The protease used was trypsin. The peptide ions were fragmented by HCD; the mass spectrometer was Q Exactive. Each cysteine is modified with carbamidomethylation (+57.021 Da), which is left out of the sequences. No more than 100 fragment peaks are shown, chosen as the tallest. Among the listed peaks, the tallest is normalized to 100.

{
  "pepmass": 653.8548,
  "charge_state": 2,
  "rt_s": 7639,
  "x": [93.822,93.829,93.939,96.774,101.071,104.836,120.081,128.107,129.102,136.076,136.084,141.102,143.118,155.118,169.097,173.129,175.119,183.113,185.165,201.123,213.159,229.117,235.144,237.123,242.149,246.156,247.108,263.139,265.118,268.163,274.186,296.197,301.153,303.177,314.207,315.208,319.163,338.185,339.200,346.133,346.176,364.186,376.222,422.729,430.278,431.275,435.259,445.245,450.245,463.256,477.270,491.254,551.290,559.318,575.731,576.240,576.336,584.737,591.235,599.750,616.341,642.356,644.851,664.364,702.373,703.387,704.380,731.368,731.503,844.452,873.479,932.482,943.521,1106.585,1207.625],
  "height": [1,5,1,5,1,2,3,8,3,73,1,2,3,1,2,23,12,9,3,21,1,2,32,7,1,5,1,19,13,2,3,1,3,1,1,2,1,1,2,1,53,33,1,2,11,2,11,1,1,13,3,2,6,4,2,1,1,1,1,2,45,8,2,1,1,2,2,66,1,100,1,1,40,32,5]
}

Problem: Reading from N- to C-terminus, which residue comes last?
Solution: R, that is, arginine.

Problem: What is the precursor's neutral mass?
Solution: Subtract 1.00728 from the m/z and multiply the result by 2: 1305.695 Da.

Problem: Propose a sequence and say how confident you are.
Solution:
  VTYVIDGQ[Deamidated]GVVR (confidence 0.99)

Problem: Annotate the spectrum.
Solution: 136.076 immonium Y; 173.129 a2; 175.119 y1; 183.113 b2-H2O; 185.165 VI-CO internal; 201.123 b2; 213.159 VI internal; 229.117 ID internal; 235.144 YV-CO internal; 237.123 TY-CO internal; 247.108 TY-H2O internal; 263.139 YV internal; 265.118 TY internal; 274.186 y2; 346.176 b3-H2O; 364.186 b3; 376.222 YVI internal; 422.729 y8²⁺; 430.278 y4; 435.259 a4; 445.245 b4-H2O; 463.256 b4; 477.270 TYVI internal; 559.318 y5; 576.336 b5; 616.341 y6; 644.851 precursor-H2O²⁺; 731.368 y7; 844.452 y8; 943.521 y9; 1106.585 y10; 1207.625 y11

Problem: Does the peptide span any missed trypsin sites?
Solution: None.

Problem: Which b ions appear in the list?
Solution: b2, b3, b4 and b5.

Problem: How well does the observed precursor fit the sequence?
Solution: The theoretical m/z is 653.8537, which gives an error of +1.7 ppm.

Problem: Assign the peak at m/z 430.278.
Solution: What appears at m/z 430.278 is y4, namely the last 4 residues (GVVR), charge 1+.